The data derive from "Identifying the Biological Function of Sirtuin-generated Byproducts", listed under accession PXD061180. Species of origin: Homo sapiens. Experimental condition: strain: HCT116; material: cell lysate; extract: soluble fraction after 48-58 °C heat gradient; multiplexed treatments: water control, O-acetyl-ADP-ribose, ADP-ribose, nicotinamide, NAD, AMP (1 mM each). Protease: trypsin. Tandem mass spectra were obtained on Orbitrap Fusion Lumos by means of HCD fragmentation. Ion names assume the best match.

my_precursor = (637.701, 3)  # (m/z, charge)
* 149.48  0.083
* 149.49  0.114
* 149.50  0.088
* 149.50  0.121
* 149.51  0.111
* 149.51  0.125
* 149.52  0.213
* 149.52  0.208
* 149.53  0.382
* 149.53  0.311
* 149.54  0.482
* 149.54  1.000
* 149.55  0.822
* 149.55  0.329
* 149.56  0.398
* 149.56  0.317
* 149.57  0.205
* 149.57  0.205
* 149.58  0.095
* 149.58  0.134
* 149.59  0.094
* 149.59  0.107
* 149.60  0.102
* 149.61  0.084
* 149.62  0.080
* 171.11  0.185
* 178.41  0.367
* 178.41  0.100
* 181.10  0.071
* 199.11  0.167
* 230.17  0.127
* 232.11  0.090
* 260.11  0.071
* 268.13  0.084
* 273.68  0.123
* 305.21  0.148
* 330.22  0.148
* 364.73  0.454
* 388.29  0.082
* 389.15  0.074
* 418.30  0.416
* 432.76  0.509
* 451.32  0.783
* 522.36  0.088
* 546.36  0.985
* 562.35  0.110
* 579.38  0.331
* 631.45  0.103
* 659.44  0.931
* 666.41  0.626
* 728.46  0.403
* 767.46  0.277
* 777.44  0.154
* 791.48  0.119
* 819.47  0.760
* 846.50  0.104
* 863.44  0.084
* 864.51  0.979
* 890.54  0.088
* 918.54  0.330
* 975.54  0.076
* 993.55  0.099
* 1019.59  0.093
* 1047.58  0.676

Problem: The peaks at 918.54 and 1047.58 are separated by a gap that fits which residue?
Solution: Gap of 129.04 observed, consistent with residue mass 129.04 for glutamate (E).

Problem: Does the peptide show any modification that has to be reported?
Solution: Yes (a TMTpro tag on the N-terminus, carbamidomethylation on C4 and a TMTpro tag on K11).

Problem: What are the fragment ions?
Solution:
mz,ion
451.32,y1 +K[TMTpro]
579.38,y2 +Q
666.41,y3 +S
767.46,y4 +T
864.51,y5 +P
432.76,y5²⁺
993.55,y6 +E
418.30,b1 +[TMTpro]-L
546.36,b2 +Q
659.44,b3 +I
819.47,b4 +C[Carbamidomethyl]
918.54,b5 +V
1047.58,b6 +E
562.35,y2-NH3
846.50,y5-H2O
975.54,y6-H2O
631.45,a3
791.48,a4
890.54,a5
1019.59,a6
171.11,int PT-CO
181.10,int PT-H2O
199.11,int PT
232.11,int C[Carbamidomethyl]V-CO
260.11,int C[Carbamidomethyl]V
389.15,int C[Carbamidomethyl]VE
305.21,cleaved tag

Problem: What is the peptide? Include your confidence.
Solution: [TMTpro]-LQIC[Carbamidomethyl]VEPTSQK[TMTpro]
Conf.: firm
Other contenders: none close